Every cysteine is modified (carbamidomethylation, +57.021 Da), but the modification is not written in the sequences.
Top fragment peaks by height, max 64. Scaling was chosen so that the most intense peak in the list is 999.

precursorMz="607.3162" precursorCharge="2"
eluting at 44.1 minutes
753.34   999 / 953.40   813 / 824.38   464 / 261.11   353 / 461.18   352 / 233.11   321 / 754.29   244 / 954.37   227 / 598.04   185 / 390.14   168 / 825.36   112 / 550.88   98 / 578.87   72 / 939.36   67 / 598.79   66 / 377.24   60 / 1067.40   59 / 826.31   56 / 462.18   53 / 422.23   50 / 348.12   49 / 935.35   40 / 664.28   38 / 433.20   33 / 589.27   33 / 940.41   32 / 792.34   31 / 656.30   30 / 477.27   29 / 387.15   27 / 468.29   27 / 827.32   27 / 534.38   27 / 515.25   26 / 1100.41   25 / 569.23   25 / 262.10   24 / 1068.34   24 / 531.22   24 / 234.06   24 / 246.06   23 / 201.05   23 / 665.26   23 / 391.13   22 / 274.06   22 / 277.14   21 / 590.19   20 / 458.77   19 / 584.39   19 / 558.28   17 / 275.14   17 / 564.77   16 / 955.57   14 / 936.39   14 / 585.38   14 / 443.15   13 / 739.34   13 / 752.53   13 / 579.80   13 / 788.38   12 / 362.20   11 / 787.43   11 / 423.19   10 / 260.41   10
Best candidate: LFEAPSFFQK 99%
Elemental formula: C60H84N12O15 | Theoretical neutral mass: 1212.6179 Da | Error: -0.1 ppm | Backbone bonds with an ion: 9 of 9 | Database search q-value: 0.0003 | Observed mass: 1212.618 Da | Order taken from the database: none
Fragment assignments: a2 at 233.11; b2 at 261.11; a3 at 362.20; y6++ at 377.24; b3 at 390.14; b3 M+1 at 391.13; y3 at 422.23; y3 M+1 at 423.19; a4 at 433.20; b4-H2O at 443.15; b4 at 461.18; b4 M+1 at 462.18; y8++ at 477.27; y9++ at 550.88; b5 at 558.28; y4 at 569.23; p-H2O++ at 598.04; y5 at 656.30; y6 at 753.34; y6 M+1 at 754.29; b7 at 792.34; y7 at 824.38; y7 M+1 at 825.36; y8-H2O at 935.35; b8 at 939.36; b8 M+1 at 940.41; y8 at 953.40; y8 M+1 at 954.37; b9 at 1067.40; b9 M+1 at 1068.34; y9 at 1100.41

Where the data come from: Sample details: run type: standard; material: synthetic tryptic peptide pool. Instrument: Orbitrap Fusion ETD; fragmentation: CID. Fragment masses are of low resolution, good to about 0.5 m/z. The sample consists of synthetic peptides.